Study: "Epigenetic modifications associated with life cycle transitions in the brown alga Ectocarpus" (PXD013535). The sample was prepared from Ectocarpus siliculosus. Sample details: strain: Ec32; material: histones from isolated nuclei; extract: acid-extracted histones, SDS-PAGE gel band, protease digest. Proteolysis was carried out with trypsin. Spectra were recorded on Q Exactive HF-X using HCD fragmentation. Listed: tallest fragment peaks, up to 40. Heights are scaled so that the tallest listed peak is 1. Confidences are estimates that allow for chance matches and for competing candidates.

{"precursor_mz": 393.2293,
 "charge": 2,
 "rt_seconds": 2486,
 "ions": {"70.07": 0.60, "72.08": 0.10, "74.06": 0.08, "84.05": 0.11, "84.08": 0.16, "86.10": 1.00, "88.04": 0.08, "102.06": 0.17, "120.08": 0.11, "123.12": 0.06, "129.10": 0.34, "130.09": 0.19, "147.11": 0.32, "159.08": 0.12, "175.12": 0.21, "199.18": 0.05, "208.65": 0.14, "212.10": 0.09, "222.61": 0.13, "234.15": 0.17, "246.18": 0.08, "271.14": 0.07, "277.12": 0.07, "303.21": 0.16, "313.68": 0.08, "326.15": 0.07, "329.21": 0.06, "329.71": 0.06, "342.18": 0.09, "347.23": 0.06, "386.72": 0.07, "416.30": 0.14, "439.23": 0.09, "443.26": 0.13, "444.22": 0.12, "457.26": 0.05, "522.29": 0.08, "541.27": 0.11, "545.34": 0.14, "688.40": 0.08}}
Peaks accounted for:
86.10 → imm(L/I)
70.07 → imm(P)
129.10 → y1-H2O+
147.11 → y1+
130.09 → y1-NH3+
234.15 → y2+
84.08 → imm(K-NH3)
212.10 → b2+
342.18 → internal-NNL
439.23 → b4+
688.40 → y6+
326.15 → b3+
347.23 → y3+
Suggested sequence: PNNLISK
Match probability: 0.99
Chemical formula: C34H60N10O11
Precursor mass error: -0.3 ppm
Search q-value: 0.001
From protein: Cytochrome f (petA, D1J7B1)
Specificity: one end was not made by the enzyme
Order not shown by the fragments: none